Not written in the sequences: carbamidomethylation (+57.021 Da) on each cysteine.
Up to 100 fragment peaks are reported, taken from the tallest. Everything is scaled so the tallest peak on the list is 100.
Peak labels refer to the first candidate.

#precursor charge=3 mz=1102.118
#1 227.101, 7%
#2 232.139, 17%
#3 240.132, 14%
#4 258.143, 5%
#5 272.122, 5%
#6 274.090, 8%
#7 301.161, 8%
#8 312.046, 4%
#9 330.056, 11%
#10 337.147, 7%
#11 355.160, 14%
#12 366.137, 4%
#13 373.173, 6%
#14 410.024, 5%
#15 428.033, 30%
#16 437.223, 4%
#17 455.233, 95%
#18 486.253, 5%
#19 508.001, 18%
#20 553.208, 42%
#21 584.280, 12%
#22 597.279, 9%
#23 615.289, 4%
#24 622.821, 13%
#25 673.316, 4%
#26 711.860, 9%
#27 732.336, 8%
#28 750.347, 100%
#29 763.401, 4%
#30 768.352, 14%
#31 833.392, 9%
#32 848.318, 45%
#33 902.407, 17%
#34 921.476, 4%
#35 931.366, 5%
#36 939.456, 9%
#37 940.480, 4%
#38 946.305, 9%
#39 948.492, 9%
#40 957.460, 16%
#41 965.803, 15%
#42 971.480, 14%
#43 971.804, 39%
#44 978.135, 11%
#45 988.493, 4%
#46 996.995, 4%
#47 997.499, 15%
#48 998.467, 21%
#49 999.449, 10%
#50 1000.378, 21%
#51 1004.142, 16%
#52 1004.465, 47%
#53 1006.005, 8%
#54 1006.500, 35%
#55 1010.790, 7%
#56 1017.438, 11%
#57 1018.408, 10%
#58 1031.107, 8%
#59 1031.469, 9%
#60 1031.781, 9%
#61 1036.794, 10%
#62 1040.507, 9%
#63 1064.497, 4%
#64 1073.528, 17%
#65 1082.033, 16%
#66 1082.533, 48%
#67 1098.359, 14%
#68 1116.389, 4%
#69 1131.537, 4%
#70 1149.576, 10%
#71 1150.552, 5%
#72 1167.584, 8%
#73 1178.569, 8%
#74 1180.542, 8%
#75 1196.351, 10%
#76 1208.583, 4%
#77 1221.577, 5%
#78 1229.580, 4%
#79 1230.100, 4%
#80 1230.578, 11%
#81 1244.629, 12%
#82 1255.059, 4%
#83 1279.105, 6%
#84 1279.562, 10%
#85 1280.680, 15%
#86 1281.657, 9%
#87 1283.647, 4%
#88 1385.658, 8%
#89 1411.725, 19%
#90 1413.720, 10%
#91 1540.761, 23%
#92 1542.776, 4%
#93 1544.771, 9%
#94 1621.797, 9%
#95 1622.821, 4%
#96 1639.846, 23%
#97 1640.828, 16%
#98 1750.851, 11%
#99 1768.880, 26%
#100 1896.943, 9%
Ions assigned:
| m/z | ion |
|---|---|
| 232.139 | y2 +GR |
| 553.208 | y5 +PGS(ph) |
| 946.305 | y8 +PS(ph)E |
| 272.122 | b3 +EAA |
| 373.173 | b4 +T |
| 486.253 | b5 +L |
| 615.289 | b6 +E |
| 957.460 | b9 +GER |
| 1167.584 | b11 +PL |
| 1280.680 | b12 +L |
| 1411.725 | b13 +M |
| 1540.761 | b14 +E |
| 1639.846 | b15 +V |
| 1768.880 | b16 +E |
| 1896.943 | b17 +K |
| 1006.005 | b18^2 +N |
| 301.161 | y3-H3PO4 |
| 455.233 | y5-H3PO4 |
| 584.280 | y6-H3PO4 |
| 848.318 | y8-H3PO4 |
| 1196.351 | y10-H3PO4 |
| 355.160 | b4-H2O |
| 597.279 | b6-H2O |
| 939.456 | b9-H2O |
| 1149.576 | b11-H2O |
| 1150.552 | b11-NH3 |
| 1621.797 | b15-H2O |
| 1622.821 | b15-NH3 |
| 1750.851 | b16-H2O |
| 940.480 | b17-NH3^2 |
| 996.995 | b18-H2O^2 |
| 997.499 | b18-NH3^2 |
| 1040.507 | b19-H3PO4^2 |
First choice: EAATLEGERPLLMEVEKNS(ph)T(ph)PS(ph)EPGS(ph)GR
Match confidence: firm, 98%
Chemical formula: C124H210N36O59P4S
Calculated mass: 3303.3210 Da
Intensity explained: 37%
Backbone bonds with an ion: 16 of 27

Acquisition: Species in the dataset: Macaca mulatta and Rattus norvegicus. Sample conditions: material: dorsolateral prefrontal cortex; time: 28.6 years of age; age group: aged; extract: heat-stable fraction, TiO2 phosphopeptide enrichment. Cleaved with trypsin. Spectra from Q Exactive.